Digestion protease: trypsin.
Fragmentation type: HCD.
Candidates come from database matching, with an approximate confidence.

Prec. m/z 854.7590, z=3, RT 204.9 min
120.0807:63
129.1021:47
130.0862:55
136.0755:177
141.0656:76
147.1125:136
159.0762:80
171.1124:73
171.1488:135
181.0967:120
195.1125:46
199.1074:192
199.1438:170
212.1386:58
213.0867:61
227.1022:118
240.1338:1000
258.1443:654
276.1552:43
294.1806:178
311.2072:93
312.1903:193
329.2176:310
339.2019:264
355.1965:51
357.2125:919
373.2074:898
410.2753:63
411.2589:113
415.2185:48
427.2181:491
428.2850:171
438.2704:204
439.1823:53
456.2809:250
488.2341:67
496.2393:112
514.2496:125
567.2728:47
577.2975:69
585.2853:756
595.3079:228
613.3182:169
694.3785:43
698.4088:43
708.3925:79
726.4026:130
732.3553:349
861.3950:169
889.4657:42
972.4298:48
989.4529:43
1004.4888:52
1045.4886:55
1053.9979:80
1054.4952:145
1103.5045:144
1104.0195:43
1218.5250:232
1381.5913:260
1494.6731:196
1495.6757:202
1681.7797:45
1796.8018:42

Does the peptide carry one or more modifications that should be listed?
No, nothing to report.

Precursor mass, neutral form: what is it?
2561.255 Da, which is the difference m/z − 1.00728 multiplied by 3.

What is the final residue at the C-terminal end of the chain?
Lysine, symbol K.

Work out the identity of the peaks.
120.0807 → imm F
129.1021 → y(1)-H2O
130.0862 → y(1)-NH3
136.0755 → imm Y
141.0656 → b(2)-H2O
147.1125 → y(1)
159.0762 → b(2)
171.1124 → internal-PT-CO
171.1488 → internal-VV-CO
181.0967 → internal-PT-H2O
199.1074 → internal-PT
199.1438 → internal-VV
213.0867 → internal-PD
227.1022 → internal-PE
240.1338 → b(3)-H2O
258.1443 → b(3)
276.1552 → y(2)
294.1806 → internal-PTL-H2O
312.1903 → internal-PTL
329.2176 → a(4)
339.2019 → b(4)-H2O
355.1965 → y(3)-H2O
357.2125 → b(4)
373.2074 → y(3)
411.2589 → internal-VPTL
415.2185 → internal-LDSV
427.2181 → internal-PTLD
428.2850 → a(5)
438.2704 → b(5)-H2O
439.1823 → internal-PDPE
456.2809 → b(5)
488.2341 → y(4)
514.2496 → internal-PTLDS
567.2728 → y(5)-H2O
585.2853 → y(5)
613.3182 → internal-PTLDSV
732.3553 → y(6)
861.3950 → y(7)
972.4298 → y(8)-NH3
989.4529 → y(8)
1045.4886 → y(18)-NH3²⁺
1053.9979 → y(18)²⁺
1054.4952 → y(18)²⁺ 13C
1103.5045 → y(9)
1218.5250 → y(10)
1381.5913 → y(11)
1494.6731 → y(12)
1495.6757 → y(12) 13C

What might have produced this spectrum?
1. GTVVVPTLDSVLYDNQEFPDPEK (prob. 99%)

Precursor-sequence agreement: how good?
Using the theoretical m/z of 854.7585, one obtains an error of +0.6 ppm.